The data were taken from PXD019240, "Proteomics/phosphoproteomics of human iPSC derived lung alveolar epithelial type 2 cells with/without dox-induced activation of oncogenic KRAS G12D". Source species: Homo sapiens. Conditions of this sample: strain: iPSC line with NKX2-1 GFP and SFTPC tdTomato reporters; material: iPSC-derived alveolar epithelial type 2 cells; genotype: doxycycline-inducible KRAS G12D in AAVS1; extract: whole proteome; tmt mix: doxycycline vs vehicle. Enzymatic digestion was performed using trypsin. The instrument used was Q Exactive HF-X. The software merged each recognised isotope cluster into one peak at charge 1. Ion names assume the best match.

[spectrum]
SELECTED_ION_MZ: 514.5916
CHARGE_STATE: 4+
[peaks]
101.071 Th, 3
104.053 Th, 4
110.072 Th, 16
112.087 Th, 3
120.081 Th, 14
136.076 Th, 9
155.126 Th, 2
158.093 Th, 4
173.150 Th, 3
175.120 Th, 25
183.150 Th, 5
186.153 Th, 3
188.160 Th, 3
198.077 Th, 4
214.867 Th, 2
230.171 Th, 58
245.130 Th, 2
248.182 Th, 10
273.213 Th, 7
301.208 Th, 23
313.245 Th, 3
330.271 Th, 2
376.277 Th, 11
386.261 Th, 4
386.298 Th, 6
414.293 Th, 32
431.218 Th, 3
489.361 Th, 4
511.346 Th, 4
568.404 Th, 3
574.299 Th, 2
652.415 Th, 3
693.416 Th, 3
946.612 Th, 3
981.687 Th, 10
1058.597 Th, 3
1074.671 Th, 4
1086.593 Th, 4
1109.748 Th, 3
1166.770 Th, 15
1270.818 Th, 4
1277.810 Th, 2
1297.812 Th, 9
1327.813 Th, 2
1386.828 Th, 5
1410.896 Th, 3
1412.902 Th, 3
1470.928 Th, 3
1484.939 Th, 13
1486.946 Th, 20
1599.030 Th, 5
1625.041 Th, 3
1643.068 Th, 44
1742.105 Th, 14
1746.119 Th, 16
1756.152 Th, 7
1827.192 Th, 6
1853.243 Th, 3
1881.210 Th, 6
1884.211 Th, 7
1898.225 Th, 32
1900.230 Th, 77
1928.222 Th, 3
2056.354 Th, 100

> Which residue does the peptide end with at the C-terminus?
The residue is arginine (R).

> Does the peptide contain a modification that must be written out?
Yes; a TMT 6/10/11-plex tag on the N-terminus, a TMT 6/10/11-plex tag on K5 and a TMT 6/10/11-plex tag on K11.

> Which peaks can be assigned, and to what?
175.120 = y1; 946.612 = y6; 1074.671 = y7; 301.208 = b1; 414.293 = b2; 511.346 = b3; 981.687 = b5; 1109.748 = b6; 1166.770 = b7; 1297.812 = b8; 1410.896 = b9; 158.093 = y1-NH3; 1625.041 = y10-NH3; 273.213 = a1; 386.298 = a2; 568.404 = int(PIK(tmt)); 101.071 = imm(Q); 104.053 = imm(M); 112.087 = imm(R-NH3); 230.171 = intact tag

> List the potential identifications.
- (tmt)-AIPIK(tmt)QGMLLK(tmt)R | 99%

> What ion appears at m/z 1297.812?
mz=1297.812; ion=b8; description=the first 8 residues (AIPIKQGM), charge 1+

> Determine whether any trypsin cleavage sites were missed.
2 missed, following K5 and K11.

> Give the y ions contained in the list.
y1, y6 and y7.

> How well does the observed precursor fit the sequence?
Theoretical m/z = 514.5915, thus error = +0.1 ppm.